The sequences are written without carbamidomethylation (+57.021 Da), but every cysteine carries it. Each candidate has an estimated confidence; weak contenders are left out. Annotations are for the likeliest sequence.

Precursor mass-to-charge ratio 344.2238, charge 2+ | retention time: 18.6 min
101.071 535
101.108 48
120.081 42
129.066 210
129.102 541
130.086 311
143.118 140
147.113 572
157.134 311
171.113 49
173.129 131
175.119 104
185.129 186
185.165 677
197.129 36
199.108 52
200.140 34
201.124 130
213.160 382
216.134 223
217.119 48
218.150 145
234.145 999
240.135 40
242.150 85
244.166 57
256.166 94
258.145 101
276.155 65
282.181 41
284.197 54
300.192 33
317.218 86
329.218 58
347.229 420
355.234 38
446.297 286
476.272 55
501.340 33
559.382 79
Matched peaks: y1 +K at 147.113; y2 +S at 234.145; y3 +L at 347.229; y4 +V at 446.297; y5 +I at 559.382; b2 +GA at 129.066; b3 +I at 242.150; y1-H2O at 129.102; y1-NH3 at 130.086; y2-H2O at 216.134; y2-NH3 at 217.119; y3-H2O at 329.218; a2 at 101.071; int. AI-CO at 157.134; int. LS-CO at 173.129; int. AI at 185.129; int. IV-CO at 185.165; int. LS at 201.124; int. IV at 213.160; int. VLS-H2O at 282.181; int. AIV at 284.197; int. VLS at 300.192; immonium K at 101.108
Leading candidate: GAIVLSK
Estimated probability: 99%
Theoretical neutral mass: 686.4327 Da; Precursor error: +0.5 ppm; Neutral mass: 686.433 Da

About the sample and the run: Sample from Mus musculus. Conditions of this sample: material: plantaris tendon; genotype: scleraxis mutant; treatment: mechanical overload; time: 7 days overload; extract: 4 M guanidine-HCl soluble fraction. Enzyme used for proteolysis: trypsin. Instrument used: Q Exactive.